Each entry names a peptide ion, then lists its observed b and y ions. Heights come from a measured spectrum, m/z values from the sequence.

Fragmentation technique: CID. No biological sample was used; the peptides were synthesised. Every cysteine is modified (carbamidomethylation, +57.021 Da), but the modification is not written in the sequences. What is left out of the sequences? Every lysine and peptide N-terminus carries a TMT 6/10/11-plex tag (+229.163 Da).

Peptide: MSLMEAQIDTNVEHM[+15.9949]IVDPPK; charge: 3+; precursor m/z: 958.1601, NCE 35
```
pic 376.276 / 20 y1
pic 473.328 / 4 y2
pic 561.327 / 2 b3
pic 570.381 / 47 y3
pic 591.331 / 2 y8^2
pic 685.408 / 2 y4
pic 692.367 / 2 b4
pic 762.408 / 1 y11^2
pic 784.477 / 3 y5
pic 812.932 / 2 y12^2
pic 821.410 / 3 b5
pic 870.445 / 2 y13^2
pic 892.447 / 3 b6
pic 897.561 / 3 y6
pic 914.942 / 10 b14^2
pic 926.987 / 15 y14^2
pic 988.460 / 8 b15^2
pic 991.017 / 1 y15^2
pic 1020.506 / 4 b7
pic 1044.596 / 5 y7
pic 1091.057 / 1 y17^2
pic 1094.536 / 8 b17^2
pic 1133.590 / 3 b8
pic 1152.050 / 100 b18^2
pic 1156.577 / 1 y18^2
pic 1213.119 / 2 y19^2
pic 1248.617 / 8 b9
pic 1349.664 / 2 b10
pic 1463.707 / 1 b11
pic 1562.776 / 2 b12
pic 1691.818 / 3 b13
```

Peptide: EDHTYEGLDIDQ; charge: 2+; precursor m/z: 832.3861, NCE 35
```
pic 359.213 / 1 b1
pic 375.187 / 1 y3
pic 474.240 / 4 b2
pic 490.214 / 1 y4
pic 502.730 / 5 b6^2
pic 531.240 / 13 b7^2
pic 587.783 / 10 b8^2
pic 611.299 / 6 b3
pic 645.296 / 98 b9^2
pic 660.320 / 4 y6
pic 701.838 / 26 b10^2
pic 712.346 / 6 b4
pic 759.352 / 100 b11^2
pic 789.362 / 5 y7
pic 875.410 / 11 b5
pic 952.426 / 3 y8
pic 1004.452 / 14 b6
pic 1053.474 / 1 y9
pic 1061.474 / 3 b7
pic 1174.558 / 13 b8
pic 1190.532 / 1 y10
pic 1289.585 / 7 b9
pic 1402.669 / 2 b10
pic 1517.696 / 1 b11
```

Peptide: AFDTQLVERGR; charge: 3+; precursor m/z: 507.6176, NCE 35
```
pic 175.119 / 2 y1
pic 194.624 / 5 y3^2
pic 232.140 / 1 y2
pic 301.207 / 1 b1
pic 365.222 / 2 y6^2
pic 388.242 / 4 y3
pic 429.251 / 2 y7^2
pic 448.276 / 1 b2
pic 479.775 / 100 y8^2
pic 517.284 / 1 y4
pic 537.289 / 1 y9^2
pic 563.303 / 39 b3
pic 610.823 / 3 y10^2
pic 616.353 / 2 y5
pic 645.356 / 4 b9^2
pic 664.350 / 3 b4
pic 673.867 / 6 b10^2
pic 729.437 / 2 y6
pic 792.409 / 5 b5
pic 905.493 / 1 b6
pic 1133.604 / 3 b8
```

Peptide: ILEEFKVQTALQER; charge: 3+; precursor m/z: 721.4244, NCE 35
```
pic 304.162 / 3 y2
pic 343.254 / 31 b1
pic 432.220 / 7 y3
pic 456.338 / 20 b2
pic 545.304 / 9 y4
pic 585.381 / 39 b3
pic 609.879 / 100 b6^2
pic 616.341 / 15 y5
pic 651.391 / 12 y9^2
pic 659.413 / 48 b7^2
pic 714.424 / 16 b4
pic 717.389 / 1 y6
pic 723.442 / 12 b8^2
pic 724.925 / 43 y10^2
pic 773.966 / 32 b9^2
pic 789.446 / 63 y11^2
pic 809.484 / 42 b10^2
pic 845.448 / 43 y7
pic 853.967 / 27 y12^2
pic 861.492 / 11 b5
pic 866.026 / 38 b11^2
pic 910.509 / 71 y13^2
pic 930.056 / 27 b12^2
pic 944.516 / 29 y8
pic 994.577 / 70 b13^2
pic 1218.750 / 2 b6
pic 1301.774 / 2 y9
pic 1317.818 / 3 b7
pic 1445.877 / 1 b8
pic 1448.842 / 2 y10
```

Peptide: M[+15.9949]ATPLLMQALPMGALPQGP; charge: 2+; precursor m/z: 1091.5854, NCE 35
```
pic 398.203 / 22 y4
pic 511.287 / 5 y5
pic 549.290 / 2 b3
pic 639.346 / 2 y7
pic 759.427 / 2 b5
pic 867.439 / 94 y9
pic 872.511 / 4 b6
pic 980.523 / 10 y10
pic 1003.552 / 6 b7
pic 1051.560 / 5 y11
pic 1131.610 / 5 b8
pic 1179.619 / 5 y12
pic 1202.647 / 9 b9
pic 1310.660 / 3 y13
pic 1315.732 / 100 b10
pic 1423.744 / 2 y14
pic 1543.825 / 3 b12
pic 1633.880 / 2 y16
pic 1671.883 / 6 b14
pic 1784.967 / 38 b15
```

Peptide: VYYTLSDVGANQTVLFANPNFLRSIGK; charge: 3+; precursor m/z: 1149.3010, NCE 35
```
pic 329.239 / 4 b1
pic 376.276 / 10 y1
pic 395.261 / 1 y5^2
pic 433.297 / 7 y2
pic 492.302 / 14 b2
pic 525.337 / 3 y7^2
pic 546.381 / 3 y3
pic 582.359 / 1 y8^2
pic 630.885 / 15 y9^2
pic 633.413 / 8 y4
pic 655.365 / 12 b3
pic 687.906 / 7 y10^2
pic 723.425 / 8 y11^2
pic 756.413 / 18 b4
pic 789.514 / 4 y5
pic 796.959 / 10 y12^2
pic 853.501 / 15 y13^2
pic 869.497 / 21 b5
pic 902.598 / 10 y6
pic 953.559 / 12 y15^2
pic 956.529 / 11 b6
pic 1017.589 / 10 y16^2
pic 1049.667 / 10 y7
pic 1071.556 / 62 b7
pic 1074.610 / 25 y17^2
pic 1110.129 / 15 y18^2
pic 1138.639 / 17 y19^2
pic 1163.710 / 4 y8
pic 1170.624 / 28 b8
pic 1188.173 / 100 y20^2
pic 1227.646 / 15 b9
pic 1245.687 / 29 y21^2
pic 1260.763 / 33 y9
pic 1289.203 / 50 y22^2
pic 1298.683 / 15 b10
pic 1345.745 / 32 y23^2
pic 1374.806 / 24 y10
pic 1396.269 / 38 y24^2
pic 1407.245 / 7 b23^2
pic 1412.726 / 10 b11
pic 1445.843 / 19 y11
pic 1450.761 / 6 b24^2
pic 1477.801 / 38 y25^2
pic 1507.303 / 4 b25^2
pic 1535.814 / 10 b26^2
pic 1540.785 / 7 b12
pic 1559.332 / 68 y26^2
pic 1592.911 / 22 y12
pic 1641.832 / 4 b13
pic 1705.995 / 17 y13
pic 1740.901 / 6 b14
pic 1805.063 / 4 y14
pic 1853.985 / 4 b15
```

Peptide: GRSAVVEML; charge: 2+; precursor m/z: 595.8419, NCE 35
```
pic 263.142 / 4 y2
pic 287.192 / 1 b1
pic 301.185 / 4 b4^2
pic 350.719 / 7 b5^2
pic 392.185 / 7 y3
pic 400.253 / 13 b6^2
pic 443.293 / 4 b2
pic 452.750 / 2 y8^2
pic 464.774 / 77 b7^2
pic 491.253 / 1 y4
pic 530.325 / 100 b3
pic 590.322 / 1 y5
pic 601.362 / 1 b4
pic 700.430 / 6 b5
pic 748.391 / 4 y7
pic 799.499 / 11 b6
pic 904.492 / 1 y8
pic 928.541 / 16 b7
pic 1059.582 / 3 b8
```

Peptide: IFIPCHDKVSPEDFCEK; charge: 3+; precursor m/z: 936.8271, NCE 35
```
pic 343.254 / 12 b1
pic 376.276 / 13 y1
pic 490.323 / 27 b2
pic 505.318 / 2 y2
pic 528.747 / 2 y6^2
pic 556.792 / 2 b7^2
pic 577.273 / 2 y7^2
pic 603.407 / 41 b3
pic 620.789 / 2 y8^2
pic 665.349 / 5 y3
pic 700.460 / 2 b4
pic 735.421 / 20 b8^2
pic 784.955 / 21 b9^2
pic 812.417 / 39 y4
pic 828.471 / 20 b10^2
pic 848.953 / 65 y10^2
pic 860.490 / 7 b5
pic 876.997 / 3 b11^2
pic 906.466 / 44 y11^2
pic 927.444 / 35 y5
pic 941.518 / 1 b12^2
pic 974.996 / 3 y12^2
pic 997.549 / 3 b6
pic 999.032 / 33 b13^2
pic 1055.011 / 2 y13^2
pic 1056.487 / 3 y6
pic 1072.566 / 4 b14^2
pic 1103.537 / 100 y14^2
pic 1112.576 / 31 b7
pic 1152.582 / 3 b15^2
pic 1153.540 / 25 y7
pic 1160.079 / 18 y15^2
pic 1217.103 / 15 b16^2
pic 1233.614 / 19 y16^2
pic 1240.572 / 22 y8
pic 1339.640 / 10 y9
pic 1568.902 / 1 b9
pic 1655.934 / 3 b10
pic 1696.898 / 6 y10
pic 1811.925 / 1 y11
```

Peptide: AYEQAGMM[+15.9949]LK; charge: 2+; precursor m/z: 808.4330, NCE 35
```
pic 301.207 / 24 b1
pic 376.276 / 58 y1
pic 464.271 / 27 b2
pic 489.360 / 29 y2
pic 593.313 / 82 b3
pic 636.395 / 17 y3
pic 658.333 / 5 y9^2
pic 721.372 / 61 b4
pic 767.436 / 100 y4
pic 792.409 / 68 b5
pic 824.457 / 43 y5
pic 849.430 / 19 b6
pic 895.494 / 39 y6
pic 980.471 / 29 b7
pic 1023.553 / 55 y7
pic 1127.506 / 19 b8
pic 1152.595 / 18 y8
pic 1240.590 / 32 b9
pic 1315.659 / 23 y9
```

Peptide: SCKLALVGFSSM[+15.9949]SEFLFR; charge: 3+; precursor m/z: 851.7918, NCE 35
```
pic 474.291 / 17 b4^2
pic 509.810 / 50 b5^2
pic 566.352 / 92 b6^2
pic 582.340 / 17 y4
pic 615.886 / 100 b7^2
pic 644.397 / 33 b8^2
pic 717.931 / 25 b9^2
pic 761.447 / 25 b10^2
pic 798.414 / 17 y6
pic 986.518 / 17 b14^2
pic 1032.482 / 8 y8
pic 1116.594 / 8 b16^2
pic 1119.514 / 17 y9
pic 1131.696 / 17 b6
pic 1323.604 / 25 y11
pic 1422.672 / 8 y12
```

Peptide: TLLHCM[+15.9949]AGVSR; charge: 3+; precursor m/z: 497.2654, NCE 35
```
pic 175.119 / 6 y1
pic 262.151 / 6 y2
pic 347.726 / 56 b4^2
pic 361.219 / 6 y3
pic 398.676 / 50 y7^2
pic 418.241 / 31 y4
pic 427.741 / 69 b5^2
pic 444.302 / 25 b2
pic 467.205 / 44 y8^2
pic 489.278 / 62 y5
pic 501.259 / 6 b6^2
pic 523.747 / 6 y9^2
pic 536.778 / 19 b7^2
pic 557.386 / 100 b3
pic 565.288 / 6 b8^2
pic 580.289 / 19 y10^2
pic 614.823 / 6 b9^2
pic 636.313 / 31 y6
pic 658.339 / 6 b10^2
pic 694.445 / 56 b4
pic 796.344 / 25 y7
```